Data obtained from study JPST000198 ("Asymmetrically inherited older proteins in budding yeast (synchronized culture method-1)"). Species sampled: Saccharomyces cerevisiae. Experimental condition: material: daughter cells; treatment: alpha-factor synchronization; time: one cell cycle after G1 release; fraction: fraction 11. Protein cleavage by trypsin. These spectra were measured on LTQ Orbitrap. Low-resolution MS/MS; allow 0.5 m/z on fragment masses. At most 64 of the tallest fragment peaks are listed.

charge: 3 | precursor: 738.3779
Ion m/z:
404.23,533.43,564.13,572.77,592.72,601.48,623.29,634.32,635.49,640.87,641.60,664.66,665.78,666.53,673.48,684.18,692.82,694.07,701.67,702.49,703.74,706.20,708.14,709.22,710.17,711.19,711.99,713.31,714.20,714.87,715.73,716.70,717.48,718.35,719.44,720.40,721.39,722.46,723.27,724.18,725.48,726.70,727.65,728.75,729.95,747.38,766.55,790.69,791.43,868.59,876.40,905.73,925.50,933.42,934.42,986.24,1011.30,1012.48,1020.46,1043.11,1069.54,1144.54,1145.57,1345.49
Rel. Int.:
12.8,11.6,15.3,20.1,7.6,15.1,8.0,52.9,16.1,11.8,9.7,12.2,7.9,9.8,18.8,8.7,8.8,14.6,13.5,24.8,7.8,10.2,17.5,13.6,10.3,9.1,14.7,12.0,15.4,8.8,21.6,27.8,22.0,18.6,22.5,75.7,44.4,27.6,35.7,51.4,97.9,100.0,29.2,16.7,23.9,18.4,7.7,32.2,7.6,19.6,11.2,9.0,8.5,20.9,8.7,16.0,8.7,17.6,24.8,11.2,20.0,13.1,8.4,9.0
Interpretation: KKNPSSIIGSGPNGEITENDR
Certainty: high
Modifications: none; Formula: C91H153N29O35; Theoretical neutral mass: 2212.1084 Da; Intensity explained: 29%; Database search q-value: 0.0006; Protein match: Actin cytoskeleton-regulatory complex protein PAN1 (PAN1, P32521); Organism: Saccharomyces cerevisiae; Order not shown by the fragments: K2-I7, P12-N13, T17-E18, N19-D20
Annotated peaks:
- y3, 404.23
- y10++, 572.77
- y11++, 601.48
- y5, 634.32
- y5 M+1, 635.49
- b13++, 640.87
- y13++, 673.48
- y14++, 729.95
- y6, 747.38
- b16++, 790.69
- b8, 868.59
- y7, 876.40
- b18++, 905.73
- b9, 925.50
- y8, 933.42
- y8 M+1, 934.42
- b20++, 1020.46
- y20++, 1043.11
- b11, 1069.54
- y10, 1144.54
- y10 M+1, 1145.57